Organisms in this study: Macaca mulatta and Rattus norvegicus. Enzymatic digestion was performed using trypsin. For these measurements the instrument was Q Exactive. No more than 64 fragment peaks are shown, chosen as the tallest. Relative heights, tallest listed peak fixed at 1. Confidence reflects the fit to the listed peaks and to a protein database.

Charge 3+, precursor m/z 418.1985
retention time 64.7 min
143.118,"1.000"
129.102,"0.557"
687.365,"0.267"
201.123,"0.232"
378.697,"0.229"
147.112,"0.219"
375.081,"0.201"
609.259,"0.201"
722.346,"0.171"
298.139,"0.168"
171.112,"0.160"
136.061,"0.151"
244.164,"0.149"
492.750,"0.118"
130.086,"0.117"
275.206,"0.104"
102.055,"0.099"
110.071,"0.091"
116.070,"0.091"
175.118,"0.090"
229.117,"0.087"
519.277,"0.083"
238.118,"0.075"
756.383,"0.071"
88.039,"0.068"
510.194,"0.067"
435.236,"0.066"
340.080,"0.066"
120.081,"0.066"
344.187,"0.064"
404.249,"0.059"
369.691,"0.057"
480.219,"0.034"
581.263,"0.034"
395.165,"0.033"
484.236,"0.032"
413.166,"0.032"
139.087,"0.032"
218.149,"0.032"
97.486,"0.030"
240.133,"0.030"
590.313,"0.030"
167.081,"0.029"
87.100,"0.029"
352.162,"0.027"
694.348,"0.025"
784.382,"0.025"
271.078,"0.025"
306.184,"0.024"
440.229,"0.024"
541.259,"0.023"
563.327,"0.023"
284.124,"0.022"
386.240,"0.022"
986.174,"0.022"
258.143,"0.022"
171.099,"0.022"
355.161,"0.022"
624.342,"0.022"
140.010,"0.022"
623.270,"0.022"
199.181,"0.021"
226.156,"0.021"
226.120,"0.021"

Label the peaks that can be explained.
{"y1 +K": 147.11, "y2 +K": 275.21, "y3 +E": 404.25, "y4 +D": 519.28, "y5 +A": 590.31, "y6 +P": 687.37, "y6++": 344.19, "b2 +GL": 171.11, "y1-H2O": 129.10, "y1-NH3": 130.09, "y3-H2O": 386.24, "y7-H3PO4": 756.38, "y7-H3PO4++": 378.70, "y8-H3PO4++": 435.24, "y9-H3PO4++": 492.75, "a2": 143.12, "a3": 258.14, "LD-CO internal": 201.12, "LD internal": 229.12, "PAD internal": 284.12, "PADE internal": 413.17, "PADEK internal": 541.26, "imm D": 88.04, "imm E": 102.06}

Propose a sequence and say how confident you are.
GLDLS[Phospho]PADEKK
Posterior probability: 99%
Alternative assignments: none

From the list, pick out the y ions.
y1, y2, y3, y4, y5 and y6.

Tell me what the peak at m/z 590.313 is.
The ion y5 gives the peak at m/z 590.313; it corresponds to the last 5 residues (ADEKK), charge 1+.

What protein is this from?
Neurofilament medium polypeptide (NEFM, F6XT64, Macaca mulatta), residues 836 to 846; number of other genes with the same peptide: 1.